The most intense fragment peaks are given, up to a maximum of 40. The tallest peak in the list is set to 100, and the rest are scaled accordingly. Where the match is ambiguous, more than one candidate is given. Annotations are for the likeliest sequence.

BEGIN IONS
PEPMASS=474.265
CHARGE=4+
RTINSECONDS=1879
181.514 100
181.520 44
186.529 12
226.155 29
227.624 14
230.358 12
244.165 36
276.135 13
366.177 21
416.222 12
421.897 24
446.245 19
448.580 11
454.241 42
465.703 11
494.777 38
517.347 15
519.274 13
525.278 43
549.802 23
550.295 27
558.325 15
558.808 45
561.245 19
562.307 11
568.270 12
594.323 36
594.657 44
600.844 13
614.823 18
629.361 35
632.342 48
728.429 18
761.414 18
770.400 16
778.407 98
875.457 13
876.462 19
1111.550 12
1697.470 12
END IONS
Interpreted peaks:
* 517.347 = y_4
* 761.414 = y_6
* 875.457 = y_7
* 494.777 = y_8^2+
* 558.808 = y_9^2+
* 778.407 = y_13^2+
* 519.274 = y_13^3+
* 594.323 = y_15^3+
* 629.361 = y_5-NH3
* 549.802 = y_9-H2O^2+
* 550.295 = y_9-NH3^2+
* 568.270 = int(PVQDQ)
* 594.657 = y_15^3+ iso1
Sequences that fit:
* IPKPVQDQINDELTKR | probable, 90%
Mods: none | Elemental formula: C82H140N24O27 | Explained intensity: 39% | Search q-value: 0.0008 | From protein: Pre-mRNA-splicing factor 38 (CHLRE_03g178300v5, A8IDN7) | Protein positions: 157-172 | Protein's organism: Chlamydomonas reinhardtii | Residues the ladder does not order: P2-K3, P4-D7, D11-E12, L13-R16

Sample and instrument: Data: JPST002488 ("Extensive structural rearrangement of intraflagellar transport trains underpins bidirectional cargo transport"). This sample is of Chlamydomonas reinhardtii origin. Sample conditions: strain: CC-4422 (dhc1b-3, mt+); genotype: dhc1b-3 temperature-sensitive dynein-2 heavy chain mutant; material: cilia; treatment: 34 °C for 10 hours, in situ DSSO cross-linking; medium: Tris-acetate-phosphate (TAP); extract: DSSO cross-linked peptides, size exclusion chromatography fraction; fraction: SEC C4. The proteins underwent trypsin digestion. MS instrument: Orbitrap Eclipse.